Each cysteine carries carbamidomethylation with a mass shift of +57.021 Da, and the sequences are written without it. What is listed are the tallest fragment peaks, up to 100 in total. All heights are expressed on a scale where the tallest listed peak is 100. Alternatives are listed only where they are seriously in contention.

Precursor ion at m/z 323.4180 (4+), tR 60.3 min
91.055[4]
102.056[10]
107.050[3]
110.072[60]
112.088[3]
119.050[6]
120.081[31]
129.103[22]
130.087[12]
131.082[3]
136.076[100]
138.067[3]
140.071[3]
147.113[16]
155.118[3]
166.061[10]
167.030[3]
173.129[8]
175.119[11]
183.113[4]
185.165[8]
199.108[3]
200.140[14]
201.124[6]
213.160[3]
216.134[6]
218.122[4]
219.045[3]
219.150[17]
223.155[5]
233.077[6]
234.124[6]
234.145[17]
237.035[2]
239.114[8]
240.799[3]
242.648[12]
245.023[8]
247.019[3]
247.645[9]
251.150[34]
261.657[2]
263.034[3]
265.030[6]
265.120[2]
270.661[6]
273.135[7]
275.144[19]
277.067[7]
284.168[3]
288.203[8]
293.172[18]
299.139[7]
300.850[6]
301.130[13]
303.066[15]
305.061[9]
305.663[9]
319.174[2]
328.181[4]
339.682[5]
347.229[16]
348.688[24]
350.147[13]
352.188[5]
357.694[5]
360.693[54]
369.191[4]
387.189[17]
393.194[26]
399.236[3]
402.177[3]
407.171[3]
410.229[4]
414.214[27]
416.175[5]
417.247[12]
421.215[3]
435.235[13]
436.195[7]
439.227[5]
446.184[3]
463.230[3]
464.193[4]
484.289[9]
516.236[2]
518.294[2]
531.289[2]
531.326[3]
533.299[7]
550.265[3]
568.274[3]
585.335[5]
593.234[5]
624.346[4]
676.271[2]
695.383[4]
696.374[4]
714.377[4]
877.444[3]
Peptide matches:
1) IHYYETHLSK - 0.99
Mods: none
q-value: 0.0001
Taxon: Saccharomyces cerevisiae
Explained peaks: y1 +K = 147.113; y2 +S = 234.145; y3 +L = 347.229; y4 +H = 484.289; y4^2+ = 242.648; y5 +T = 585.335; y5^2+ = 293.172; y6 +E = 714.377; y6^2+ = 357.694; y7 +Y = 877.444; y7^2+ = 439.227; y9^3+ +HY = 393.194; b2 +IH = 251.150; b3 +Y = 414.214; y1-H2O = 129.103; y1-NH3 = 130.087; y2-H2O = 216.134; y5-H2O^2+ = 284.168; y6-H2O = 696.374; y6-H2O^2+ = 348.688; a2 = 223.155; int(LS-CO) = 173.129; int(LS-H2O) = 183.113; int(LS) = 201.124; int(TH) = 239.114; int(HY-CO) = 273.135; int(HY) = 301.130; int(HYY) = 464.193; int(HYYE) = 593.234; immonium E = 102.056; immonium H = 110.072; immonium Y = 136.076

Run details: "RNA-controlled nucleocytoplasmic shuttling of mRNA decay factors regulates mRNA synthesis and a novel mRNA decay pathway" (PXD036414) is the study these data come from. The material is from Saccharomyces cerevisiae. FLAG-tagged Xrn1 interactome affinity purified from yeast, separated by SDS-PAGE, in-gel trypsin digestion, LC-MS/MS on Q Exactive. Sample details: treatment: anti-FLAG pull-down (bait Xrn1-FLAG); extract: SDS-PAGE in-gel tryptic digest. Enzyme used for proteolysis: trypsin. Data were collected with HCD fragmentation on Q Exactive.